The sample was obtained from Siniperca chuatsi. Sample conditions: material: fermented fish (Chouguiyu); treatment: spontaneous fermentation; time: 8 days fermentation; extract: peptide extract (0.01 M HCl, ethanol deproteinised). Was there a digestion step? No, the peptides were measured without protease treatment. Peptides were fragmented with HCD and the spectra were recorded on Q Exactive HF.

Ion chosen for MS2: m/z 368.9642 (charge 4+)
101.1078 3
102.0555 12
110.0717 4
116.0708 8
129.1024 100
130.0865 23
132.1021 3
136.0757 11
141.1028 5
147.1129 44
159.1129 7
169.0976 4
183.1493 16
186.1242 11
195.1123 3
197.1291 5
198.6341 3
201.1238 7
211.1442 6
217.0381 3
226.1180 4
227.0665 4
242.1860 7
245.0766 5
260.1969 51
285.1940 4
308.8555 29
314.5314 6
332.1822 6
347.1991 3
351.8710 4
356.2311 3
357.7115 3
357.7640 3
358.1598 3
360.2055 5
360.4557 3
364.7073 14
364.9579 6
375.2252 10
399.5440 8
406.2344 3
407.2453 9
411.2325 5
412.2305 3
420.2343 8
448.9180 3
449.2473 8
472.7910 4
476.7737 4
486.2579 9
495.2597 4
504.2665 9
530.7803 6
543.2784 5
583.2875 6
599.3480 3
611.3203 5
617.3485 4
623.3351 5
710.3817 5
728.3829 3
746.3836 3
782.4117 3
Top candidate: KVGKADKEIEDLK (prob. 99%)
Calculated monoisotopic mass: 1471.8246 Da
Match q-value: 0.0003
Source protein: Troponin I (B9VJM2)
Location: 81-93
Measured neutral mass: 1471.828 Da
Residues the ladder does not order: none
Peak assignments:
147.1129 y1
260.1969 y2
375.2252 y3
504.2665 y4
617.3485 y5
746.3836 y6
495.2597 y8(2+)
530.7803 y9(2+)
623.3351 y11(2+)
448.9180 y12(3+)
285.1940 b3
599.3480 b6
129.1024 y1-18
130.0865 y1-17
242.1860 y2-18
486.2579 y4-18
728.3829 y6-18
211.1442 b2-17
198.6341 b4-17(2+)
420.2343 b8-17(2+)
476.7737 b9-17(2+)
101.1078 a1
364.7073 precursor-17(4+)
356.2311 internal VGKA
358.1598 internal IED
102.0555 immonium E
364.9579 precursor-17(4+)+i